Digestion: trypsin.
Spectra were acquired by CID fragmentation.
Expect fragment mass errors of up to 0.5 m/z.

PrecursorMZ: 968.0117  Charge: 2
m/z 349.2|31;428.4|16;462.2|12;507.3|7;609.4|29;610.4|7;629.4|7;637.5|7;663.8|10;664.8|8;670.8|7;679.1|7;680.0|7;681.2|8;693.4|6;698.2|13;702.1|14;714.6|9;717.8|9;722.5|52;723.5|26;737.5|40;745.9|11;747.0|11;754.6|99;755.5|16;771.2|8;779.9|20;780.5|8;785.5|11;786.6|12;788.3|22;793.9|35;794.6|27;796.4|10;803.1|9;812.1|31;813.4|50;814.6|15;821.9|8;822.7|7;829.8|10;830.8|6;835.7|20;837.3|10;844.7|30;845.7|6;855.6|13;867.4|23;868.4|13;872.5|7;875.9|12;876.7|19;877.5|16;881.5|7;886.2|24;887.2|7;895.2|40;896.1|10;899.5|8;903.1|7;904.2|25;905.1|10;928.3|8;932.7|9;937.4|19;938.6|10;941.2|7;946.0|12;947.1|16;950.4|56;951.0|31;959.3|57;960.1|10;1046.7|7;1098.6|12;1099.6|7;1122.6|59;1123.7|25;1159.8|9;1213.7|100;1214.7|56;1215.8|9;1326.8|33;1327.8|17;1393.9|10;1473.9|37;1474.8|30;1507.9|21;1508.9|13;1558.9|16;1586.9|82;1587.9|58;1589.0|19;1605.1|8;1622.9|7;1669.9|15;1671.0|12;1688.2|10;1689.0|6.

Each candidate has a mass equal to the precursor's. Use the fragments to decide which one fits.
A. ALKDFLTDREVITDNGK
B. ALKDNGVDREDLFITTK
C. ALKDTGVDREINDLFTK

ALKDNGVDREDLFITTK, candidate B. Counting the matched b and y ions gives 10 for A, 27 for B and 13 for C.

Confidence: 99%
Assignments: 1213.7 = b11, 754.6 = y13++, 1586.9 = b14, 1122.6 = y9, 1587.9 = b14 isotope, 959.3 = prec-H2O++, 1214.7 = b11 isotope, 722.5 = y6, 813.4 = b8, 737.5 = b13++, 895.2 = b16++, 1473.9 = b13, 793.9 = b14++, 1326.8 = b12, 812.1 = y14++, 349.2 = y3, 844.7 = b15++, 1474.8 = b13 isotope, 609.4 = y5, 723.5 = y6 isotope, 1123.7 = y9 isotope, 1507.9 = y13, 1327.8 = b12 isotope, 428.4 = b4, 814.6 = b8 isotope, 1669.9 = b15-H2O, 1508.9 = y13 isotope, 1098.6 = b10, 462.2 = y4, 1671.0 = b15-H2O isotope, 1393.9 = y12, 796.4 = b8-NH3, 932.7 = y16++, 1099.6 = b10 isotope, 1622.9 = y14